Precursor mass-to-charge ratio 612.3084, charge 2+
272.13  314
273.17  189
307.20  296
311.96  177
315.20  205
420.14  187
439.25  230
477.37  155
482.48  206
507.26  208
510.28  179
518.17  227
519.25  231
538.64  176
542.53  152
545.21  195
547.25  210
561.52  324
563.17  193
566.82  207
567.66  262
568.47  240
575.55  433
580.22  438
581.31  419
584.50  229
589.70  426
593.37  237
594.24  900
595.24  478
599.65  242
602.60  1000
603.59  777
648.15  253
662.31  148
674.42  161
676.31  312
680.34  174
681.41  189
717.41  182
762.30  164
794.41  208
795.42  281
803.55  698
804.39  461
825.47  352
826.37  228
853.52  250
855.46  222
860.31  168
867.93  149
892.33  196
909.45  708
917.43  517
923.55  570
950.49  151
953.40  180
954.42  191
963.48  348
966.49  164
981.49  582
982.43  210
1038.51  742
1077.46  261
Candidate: (+57.02)-KENFEVLC(+57.02)K
How sure: 50%
Could also be: K(+57.02)ENFEVLC(+57.02)K (40%)
The doubt is over which residue is modified.
Protein: Serotransferrin (TF, Q29443)
Residues: 582-590
Species: Bos taurus
Observed mass: 1222.602 Da
Peak annotations, assuming the first:
y8: 1038.51
y7: 909.45
b7: 917.43
y2: 307.20
y6: 795.42
b8: 1077.46
y4: 519.25
b2: 315.20
y3: 420.14

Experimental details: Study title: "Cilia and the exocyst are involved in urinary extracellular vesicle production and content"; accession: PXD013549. The origin of the sample is Canis lupus familiaris. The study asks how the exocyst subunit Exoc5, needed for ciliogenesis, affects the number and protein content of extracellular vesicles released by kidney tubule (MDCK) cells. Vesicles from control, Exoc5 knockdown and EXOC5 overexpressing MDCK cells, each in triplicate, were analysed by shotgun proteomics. Sample conditions: strain: MDCK; material: extracellular vesicles from conditioned medium; medium: MEM with 5% exosome-depleted FBS; extract: ultracentrifugation pellet, tryptic digest. The proteins had been digested by trypsin. Spectra were acquired on LTQ Orbitrap Elite. Fragments were measured at unit resolution, so match them within 0.5 m/z.